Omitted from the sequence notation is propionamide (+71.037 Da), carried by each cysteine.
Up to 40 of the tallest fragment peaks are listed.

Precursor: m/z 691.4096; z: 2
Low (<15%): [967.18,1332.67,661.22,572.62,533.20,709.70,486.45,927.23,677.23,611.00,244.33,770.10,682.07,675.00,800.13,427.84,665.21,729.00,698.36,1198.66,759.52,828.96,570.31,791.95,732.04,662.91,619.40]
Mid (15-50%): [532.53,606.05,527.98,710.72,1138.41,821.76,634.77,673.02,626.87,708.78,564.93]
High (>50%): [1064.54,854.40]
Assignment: IGFPIPLTGEIPK
Match confidence: secure
Matched intensity: 54%
Cleavages seen: 6 of 12
From protein: ABC transporter substrate-binding protein (Defa_00720, A0ABQ0E4B5)
Position in protein: 45-57
Organism: Desulfovibrio falkowii
Neutral mass: 1380.805 Da
Order not shown by the fragments: P4-I5, P6-G9, E10-I11, P12-K13
Identified fragments:
  244.33 y2
  427.84 y8++
  486.45 y4
  527.98 b5
  532.53 y10++
  606.05 y11++
  634.77 y12++
  682.07 parent-H2O++
  854.40 y8
  1064.54 y10
  1138.41 b11

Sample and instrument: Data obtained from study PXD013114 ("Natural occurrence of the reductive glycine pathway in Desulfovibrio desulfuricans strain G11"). Source species: Desulfovibrio falkowii. The sample: strain: G11 (DSM 7057); material: cells; medium: heterotrophic (acetate/H2/CO2/sulphate); time: late exponential phase. For digestion, trypsin was used. Mass spectrometer: LTQ Orbitrap. Fragmentation method: CID. MS2 resolution: low (0.5 m/z tolerance).